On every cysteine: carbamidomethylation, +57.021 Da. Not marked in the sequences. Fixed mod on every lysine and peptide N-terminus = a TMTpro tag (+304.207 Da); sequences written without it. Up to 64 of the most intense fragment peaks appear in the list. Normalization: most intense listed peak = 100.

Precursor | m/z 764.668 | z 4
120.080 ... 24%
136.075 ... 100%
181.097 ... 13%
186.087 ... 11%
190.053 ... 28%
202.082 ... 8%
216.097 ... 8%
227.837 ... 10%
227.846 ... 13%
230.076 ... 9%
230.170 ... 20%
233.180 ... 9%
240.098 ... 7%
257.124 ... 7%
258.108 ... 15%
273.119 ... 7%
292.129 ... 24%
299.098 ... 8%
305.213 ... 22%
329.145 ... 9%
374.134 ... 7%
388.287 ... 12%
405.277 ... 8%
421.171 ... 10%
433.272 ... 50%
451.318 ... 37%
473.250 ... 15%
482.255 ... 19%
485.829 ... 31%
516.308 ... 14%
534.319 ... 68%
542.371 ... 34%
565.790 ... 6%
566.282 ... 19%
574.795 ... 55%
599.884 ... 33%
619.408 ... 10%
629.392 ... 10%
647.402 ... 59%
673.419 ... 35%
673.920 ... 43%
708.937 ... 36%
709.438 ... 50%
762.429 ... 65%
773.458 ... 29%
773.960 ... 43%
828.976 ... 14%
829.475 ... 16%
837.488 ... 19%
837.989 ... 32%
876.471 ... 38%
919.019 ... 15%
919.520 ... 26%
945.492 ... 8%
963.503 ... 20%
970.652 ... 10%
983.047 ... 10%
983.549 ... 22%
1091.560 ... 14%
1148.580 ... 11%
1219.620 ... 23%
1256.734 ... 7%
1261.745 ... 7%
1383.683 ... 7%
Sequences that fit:
* QTIDNSQGAYQEAFDISKK: very strong, 99%
PTMs: only the fixed ones; Molecular formula: C116[13C]21H218N28[15N]6O43; Calculated mass: 3054.6444 Da; Bonds covered: 17 of 18; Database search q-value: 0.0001
Fragment assignments: 120.080 immonium F, 136.075 immonium Y, 186.087 int QG, 202.082 int NS, 216.097 int SQ, 230.076 int DN, 240.098 int QE-H2O, 257.124 int QGA, 258.108 int QE, 273.119 int SQG, 292.129 int YQ, 305.213 whole tag, 329.145 int QEA, 405.277 a1, 421.171 int YQE, 433.272 b1, 451.318 y1, 485.829 y3++, 516.308 b2-H2O, 534.319 b2, 542.371 y4++, 599.884 y5++, 619.408 a3, 629.392 b3-H2O, 647.402 b3, 673.419 y6++, 673.920 y6++ isotope, 708.937 y7++, 709.438 y7++ isotope, 762.429 b4, 773.458 y8++, 773.960 y8++ isotope, 828.976 y9-NH3++, 829.475 y9-NH3++ isotope, 837.488 y9++, 837.989 y9++ isotope, 876.471 b5, 919.019 y10++, 919.520 y10++ isotope, 945.492 b6-H2O, 963.503 b6, 970.652 y3, 983.047 y12++, 983.549 y12++ isotope, 1091.560 b7, 1148.580 b8, 1219.620 b9

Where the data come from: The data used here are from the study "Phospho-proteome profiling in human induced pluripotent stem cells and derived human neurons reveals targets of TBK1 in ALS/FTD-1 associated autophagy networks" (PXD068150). Origin (species): Homo sapiens. Sample details: method: TMTpro 18-plex, Orbitrap HCD MS2. Protein cleavage by trypsin. Note that fragmentation was by HCD.